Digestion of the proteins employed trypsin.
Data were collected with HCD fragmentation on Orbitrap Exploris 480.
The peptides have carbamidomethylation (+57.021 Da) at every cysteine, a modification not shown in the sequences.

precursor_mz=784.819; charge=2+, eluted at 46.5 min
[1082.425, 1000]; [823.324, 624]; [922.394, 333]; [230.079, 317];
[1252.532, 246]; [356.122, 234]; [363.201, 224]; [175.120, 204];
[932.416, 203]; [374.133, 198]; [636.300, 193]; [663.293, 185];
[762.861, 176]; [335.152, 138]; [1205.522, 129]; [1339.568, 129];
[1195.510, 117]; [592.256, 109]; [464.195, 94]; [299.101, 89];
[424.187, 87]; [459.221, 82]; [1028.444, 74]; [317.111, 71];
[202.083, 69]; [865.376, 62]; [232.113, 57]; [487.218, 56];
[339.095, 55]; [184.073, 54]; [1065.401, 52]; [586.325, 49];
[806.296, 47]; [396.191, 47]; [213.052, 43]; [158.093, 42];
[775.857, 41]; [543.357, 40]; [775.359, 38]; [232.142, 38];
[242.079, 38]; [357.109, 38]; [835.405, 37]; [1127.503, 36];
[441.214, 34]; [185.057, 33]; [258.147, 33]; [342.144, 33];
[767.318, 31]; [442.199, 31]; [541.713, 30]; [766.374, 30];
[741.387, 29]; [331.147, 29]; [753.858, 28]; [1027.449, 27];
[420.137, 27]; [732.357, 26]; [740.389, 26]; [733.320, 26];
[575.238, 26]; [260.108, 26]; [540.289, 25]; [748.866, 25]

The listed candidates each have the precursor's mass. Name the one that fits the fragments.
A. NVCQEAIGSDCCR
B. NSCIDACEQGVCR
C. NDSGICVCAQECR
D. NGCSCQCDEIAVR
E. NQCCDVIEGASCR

The answer is NDSGICVCAQECR, option C. Number of matched b and y ions: 2 for A, 3 for B, 16 for C, 1 for D and 2 for E.

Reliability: 99%
Peak identities: 158.093 is y1-17, 175.120 is y1, 202.083 is a2, 213.052 is b2-17, 230.079 is b2, 232.113 is internal-CV-28, 258.147 is internal-SGI, 260.108 is internal-CV, 299.101 is b3-18, 317.111 is b3, 331.147 is internal-GIC, 335.152 is y2, 356.122 is b4-18, 357.109 is b4-17, 374.133 is b4, 420.137 is internal-CVC, 459.221 is a5, 464.195 is y3, 487.218 is b5, 541.713 is y8(2+), 592.256 is y4, 663.293 is y5, 806.296 is y6-17, 823.324 is y6, 922.394 is y7, 1065.401 is y8-17, 1082.425 is y8, 1195.510 is y9, 1252.532 is y10, 1339.568 is y11